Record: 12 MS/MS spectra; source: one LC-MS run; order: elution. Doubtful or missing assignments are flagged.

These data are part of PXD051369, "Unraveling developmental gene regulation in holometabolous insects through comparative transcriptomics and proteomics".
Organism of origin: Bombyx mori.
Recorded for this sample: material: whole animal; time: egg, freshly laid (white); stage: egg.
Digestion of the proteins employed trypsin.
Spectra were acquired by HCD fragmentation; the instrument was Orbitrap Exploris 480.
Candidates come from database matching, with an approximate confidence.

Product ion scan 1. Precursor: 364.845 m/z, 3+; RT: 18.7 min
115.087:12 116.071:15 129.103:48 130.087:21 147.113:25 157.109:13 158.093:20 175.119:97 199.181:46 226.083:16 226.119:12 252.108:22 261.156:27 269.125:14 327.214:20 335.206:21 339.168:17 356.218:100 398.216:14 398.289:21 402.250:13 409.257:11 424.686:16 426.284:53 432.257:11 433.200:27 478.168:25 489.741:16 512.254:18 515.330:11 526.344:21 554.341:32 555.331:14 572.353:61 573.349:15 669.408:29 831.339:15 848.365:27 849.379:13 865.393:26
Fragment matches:
y1 175.119
y4 432.257
y1-H2O 157.109
y1-NH3 158.093
y3-H2O 327.214
b2-H2O 226.083
b5-NH3 478.168
Suggested sequence: QDHGGPS(-h2o)SAVR 0.30

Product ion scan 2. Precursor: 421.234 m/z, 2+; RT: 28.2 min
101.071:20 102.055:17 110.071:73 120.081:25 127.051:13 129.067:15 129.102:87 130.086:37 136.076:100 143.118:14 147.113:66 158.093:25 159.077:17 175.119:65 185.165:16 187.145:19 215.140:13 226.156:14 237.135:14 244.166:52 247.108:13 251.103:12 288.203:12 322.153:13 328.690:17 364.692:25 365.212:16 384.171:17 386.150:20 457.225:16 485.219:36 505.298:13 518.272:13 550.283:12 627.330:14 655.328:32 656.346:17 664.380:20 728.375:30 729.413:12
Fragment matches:
y1 147.113
y2 244.166
y5 627.330
y6 728.375
y6++ 364.692
b2 215.140
y1-H2O 129.102
y1-NH3 130.086
y2-H2O 226.156
y6-CH4SO 664.380
a2 187.145
internal-M(ox)HV 384.171
internal-TM(ox)H 386.150
internal-TM(ox)HV 485.219
imm. H 110.071
Suggested sequence: ITM(ox)HVPK 0.90; ITMH(ox)VPK 0.05
These differ only in where the modification sits.
Theoretical neutral mass: 840.4528 Da
Peptide ends: one end was not made by the enzyme

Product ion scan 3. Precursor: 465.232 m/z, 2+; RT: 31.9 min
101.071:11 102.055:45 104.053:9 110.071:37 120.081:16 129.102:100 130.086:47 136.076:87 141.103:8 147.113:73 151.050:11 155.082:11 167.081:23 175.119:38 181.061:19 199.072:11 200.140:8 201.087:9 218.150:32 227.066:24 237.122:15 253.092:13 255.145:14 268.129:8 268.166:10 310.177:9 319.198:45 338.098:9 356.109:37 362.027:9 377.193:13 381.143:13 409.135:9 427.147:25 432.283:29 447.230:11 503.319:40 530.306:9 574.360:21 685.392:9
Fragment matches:
y1 147.113
y2 218.150
y3 319.198
y4 432.283
y5 503.319
y6 574.360
b2 227.066
b3 356.109
b4 427.147
y1-H2O 129.102
y1-NH3 130.086
y2-H2O 200.140
y7-H2O 685.392
b3-H2O 338.098
b4-H2O 409.135
a1 102.055
a2 199.072
internal-EA 201.087
Suggested sequence: ED(-h2o)EAALTAK 0.40; EDE(-h2o)AALTAK 0.35; E(-h2o)DEAALTAK 0.20
These differ only in where the modification sits.

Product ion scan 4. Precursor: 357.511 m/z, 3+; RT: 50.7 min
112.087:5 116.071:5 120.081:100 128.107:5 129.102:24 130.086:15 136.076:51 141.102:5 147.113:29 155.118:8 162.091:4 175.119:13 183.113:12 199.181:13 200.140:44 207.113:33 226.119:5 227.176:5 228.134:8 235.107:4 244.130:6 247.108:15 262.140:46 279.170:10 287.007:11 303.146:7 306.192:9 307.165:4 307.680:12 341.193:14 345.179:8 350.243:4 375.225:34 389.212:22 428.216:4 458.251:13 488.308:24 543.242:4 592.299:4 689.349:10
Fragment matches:
y1 147.113
y2 262.140
y5 592.299
y6 689.349
y6++ 345.179
b2 235.107
y1-H2O 129.102
y1-NH3 130.086
y4-H2O++ 244.130
a2 207.113
internal-PSKD 428.216
internal-PSKDN(deam) 543.242
imm. F 120.081
Suggested sequence: FSFPSKDN(deam)K 0.99
Theoretical neutral mass: 1069.5080 Da

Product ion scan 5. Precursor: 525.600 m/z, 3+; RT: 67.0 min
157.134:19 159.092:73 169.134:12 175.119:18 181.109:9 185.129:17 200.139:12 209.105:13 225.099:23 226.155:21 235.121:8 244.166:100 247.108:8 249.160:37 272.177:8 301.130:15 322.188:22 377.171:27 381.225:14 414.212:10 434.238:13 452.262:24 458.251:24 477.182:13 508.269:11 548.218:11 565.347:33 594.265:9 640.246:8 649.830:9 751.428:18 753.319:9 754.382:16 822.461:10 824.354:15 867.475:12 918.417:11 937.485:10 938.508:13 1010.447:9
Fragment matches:
y2 244.166
y3 381.225
y4 452.262
y5 565.347
y6 751.428
y7 822.461
y8 937.485
y11++ 649.830
b3 414.212
b6++ 377.171
b8 1010.447
y2-H2O 226.155
a2 249.160
internal-LA-CO 157.134
internal-AH-CO 181.109
internal-LA 185.129
internal-AH 209.105
internal-HS 225.099
internal-HP 235.121
internal-YH 301.130
internal-LAH 322.188
internal-HSHD 477.182
internal-WLAH 508.269
imm. W 159.092
Suggested sequence: LYHSHDAWLAHPK 0.99
Theoretical neutral mass: 1573.7790 Da
Peptide ends: one end was not made by the enzyme

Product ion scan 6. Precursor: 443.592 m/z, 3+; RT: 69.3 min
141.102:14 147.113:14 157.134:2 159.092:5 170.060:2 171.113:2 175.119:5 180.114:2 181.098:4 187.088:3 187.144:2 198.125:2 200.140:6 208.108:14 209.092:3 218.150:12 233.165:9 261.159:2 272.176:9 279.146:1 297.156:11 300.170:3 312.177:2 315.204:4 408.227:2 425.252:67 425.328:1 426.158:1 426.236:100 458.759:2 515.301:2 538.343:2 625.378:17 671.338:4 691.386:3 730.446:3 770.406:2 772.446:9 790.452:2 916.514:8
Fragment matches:
y1 147.113
y6 730.446
y8 916.514
y8++ 458.759
y9++ 515.301
b2 300.170
a2 272.176
imm. W 159.092
Suggested sequence: LWIGEGK(cam)EIVK 0.35

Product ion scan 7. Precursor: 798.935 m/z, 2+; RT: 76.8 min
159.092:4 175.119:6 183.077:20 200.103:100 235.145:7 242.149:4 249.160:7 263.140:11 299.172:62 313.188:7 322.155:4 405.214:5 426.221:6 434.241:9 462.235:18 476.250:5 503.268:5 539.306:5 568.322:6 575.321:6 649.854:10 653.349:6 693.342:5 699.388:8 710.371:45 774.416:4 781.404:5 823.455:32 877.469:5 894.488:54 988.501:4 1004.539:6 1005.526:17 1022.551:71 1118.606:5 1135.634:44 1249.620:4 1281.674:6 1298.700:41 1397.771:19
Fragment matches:
y1 175.119
y3 426.221
y4 539.306
y5 653.349
y6 710.371
y7 823.455
y8 894.488
y9 1022.551
y10 1135.634
y10++ 568.322
y11 1298.700
y11++ 649.854
y12 1397.771
y12++ 699.388
b2 200.103
b3 299.172
b4 462.235
b5 575.321
b7 774.416
y6-NH3 693.342
y8-NH3 877.469
y9-NH3 1005.526
y9-NH3++ 503.268
y10-NH3 1118.606
y11-NH3 1281.674
b2-NH3 183.077
a4 434.241
internal-VY-CO 235.145
internal-IQ 242.149
internal-VY 263.140
internal-IQA 313.188
internal-YIQ 405.214
internal-YIQA 476.250
Suggested sequence: AQVYIQAIGNLGH(cam)R 0.75

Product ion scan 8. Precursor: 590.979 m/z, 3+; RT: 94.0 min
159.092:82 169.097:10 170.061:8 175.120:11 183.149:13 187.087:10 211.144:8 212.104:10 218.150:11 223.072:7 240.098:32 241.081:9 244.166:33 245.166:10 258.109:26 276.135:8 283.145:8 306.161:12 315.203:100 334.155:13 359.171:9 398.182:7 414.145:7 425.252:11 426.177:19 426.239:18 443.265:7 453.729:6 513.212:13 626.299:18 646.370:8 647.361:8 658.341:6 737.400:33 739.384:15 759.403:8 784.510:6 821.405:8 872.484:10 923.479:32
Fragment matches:
y2 244.166
y6 658.341
y7 821.405
b3 414.145
b4 513.212
b5 626.299
b6 739.384
Suggested sequence: M(ox)HEVLIPLYAEVDPK at M+1 0.65; MH(ox)EVLIPLYAEVDPK at M+1 0.25
These differ only in where the modification sits.

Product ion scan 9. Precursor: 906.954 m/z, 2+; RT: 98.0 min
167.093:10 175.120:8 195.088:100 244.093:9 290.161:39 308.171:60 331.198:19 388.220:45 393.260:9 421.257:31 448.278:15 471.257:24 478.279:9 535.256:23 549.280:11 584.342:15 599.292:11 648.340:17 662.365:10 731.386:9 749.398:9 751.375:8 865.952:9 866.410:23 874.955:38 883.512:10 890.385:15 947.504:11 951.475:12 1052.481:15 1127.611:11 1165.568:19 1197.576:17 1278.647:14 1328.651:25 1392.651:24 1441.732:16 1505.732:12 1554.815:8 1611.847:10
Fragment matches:
y3 331.198
y4 388.220
y5 535.256
y6 648.340
y8 947.504
y13 1392.651
y14 1505.732
b2 195.088
b3 308.171
b4 421.257
b5 478.279
b8 751.375
b9 866.410
b10 1052.481
b11 1165.568
b12 1278.647
y5-CH4SO 471.257
y6-CH4SO 584.342
y8-CH4SO 883.512
y13-CH4SO 1328.651
y14-CH4SO 1441.732
y15-CH4SO 1554.815
y16-CH4SO 1611.847
b3-H2O 290.161
a2 167.093
a4 393.260
prec-CH4SO++ 874.955
Suggested sequence: HGLLGSADDWLLM(ox)GPSK 0.99
Theoretical neutral mass: 1811.8876 Da
Peptide ends: one end was not made by the enzyme

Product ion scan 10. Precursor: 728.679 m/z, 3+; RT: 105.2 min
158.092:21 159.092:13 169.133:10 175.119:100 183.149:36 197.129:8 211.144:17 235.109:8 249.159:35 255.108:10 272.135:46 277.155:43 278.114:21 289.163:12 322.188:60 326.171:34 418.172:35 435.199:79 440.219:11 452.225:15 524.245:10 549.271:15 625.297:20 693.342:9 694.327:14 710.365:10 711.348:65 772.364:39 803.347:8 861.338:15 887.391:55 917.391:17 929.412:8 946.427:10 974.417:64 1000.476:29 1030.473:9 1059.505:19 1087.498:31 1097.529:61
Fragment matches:
y1 175.119
y2 322.188
y4 524.245
y5 625.297
y6 772.364
y7 887.391
y8 1000.476
y9 1097.529
y9++ 549.271
b6 803.347
b8 974.417
b9 1087.498
y1-NH3 158.092
b2-H2O 197.129
a8 946.427
a9 1059.505
internal-LP-CO 183.149
internal-LP 211.144
internal-SF 235.109
internal-PLD 326.171
Suggested sequence: ITC(cam)H(cam)SFGNLPLDFTSDFR 0.55; (cam)-ITC(cam)HSFGNLPLDFTSDFR 0.10
These differ only in where the modification sits.

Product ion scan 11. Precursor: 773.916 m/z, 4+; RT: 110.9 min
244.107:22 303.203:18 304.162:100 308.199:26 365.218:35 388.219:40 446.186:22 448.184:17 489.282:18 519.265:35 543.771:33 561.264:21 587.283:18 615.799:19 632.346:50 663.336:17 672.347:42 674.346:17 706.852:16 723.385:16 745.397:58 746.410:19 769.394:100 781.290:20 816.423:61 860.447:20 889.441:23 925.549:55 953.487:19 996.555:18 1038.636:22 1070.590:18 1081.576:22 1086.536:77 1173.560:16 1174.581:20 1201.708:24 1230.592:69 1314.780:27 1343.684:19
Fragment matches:
y2 304.162
y5 561.264
y6 674.346
y7 745.397
y8 816.423
y9 953.487
y12++ 663.336
y13++ 706.852
y16++ 889.441
b8 925.549
b9 1038.636
b10 1201.708
b11 1314.780
b17++ 996.555
Suggested sequence: RLLSQLVDIYLHLDSPQFHAALAADER at M+1 0.99
Theoretical neutral mass: 3090.6251 Da

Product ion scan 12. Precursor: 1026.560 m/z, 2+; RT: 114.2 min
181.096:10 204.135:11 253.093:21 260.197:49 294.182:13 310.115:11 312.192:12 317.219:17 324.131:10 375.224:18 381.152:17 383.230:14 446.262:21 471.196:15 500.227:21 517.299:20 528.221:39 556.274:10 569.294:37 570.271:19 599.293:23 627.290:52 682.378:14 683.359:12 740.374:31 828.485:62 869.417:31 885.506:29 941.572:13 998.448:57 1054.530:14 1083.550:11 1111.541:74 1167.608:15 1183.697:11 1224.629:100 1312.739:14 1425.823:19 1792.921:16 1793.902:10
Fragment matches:
y2 260.197
y3 375.224
y4 446.262
y5 517.299
y8 828.485
y9 941.572
y11 1183.697
y12 1312.739
y13 1425.823
b2 310.115
b3 381.152
b4 528.221
b5 627.290
b6 740.374
b7 869.417
b9 1111.541
b9++ 556.274
b10 1224.629
b16 1792.921
a4 500.227
a5 599.293
a9 1083.550
internal-LPT-H2O 294.182
internal-LPT 312.192
internal-PTLA 383.230
internal-PTLAAD 569.294
Suggested sequence: H(cam)DAFVLEEILPTLAADLK 0.35; (cam)-HDAFVLEEILPTLAADLK 0.30; HD(cam)AFVLEEILPTLAADLK 0.05
These differ only in where the modification sits.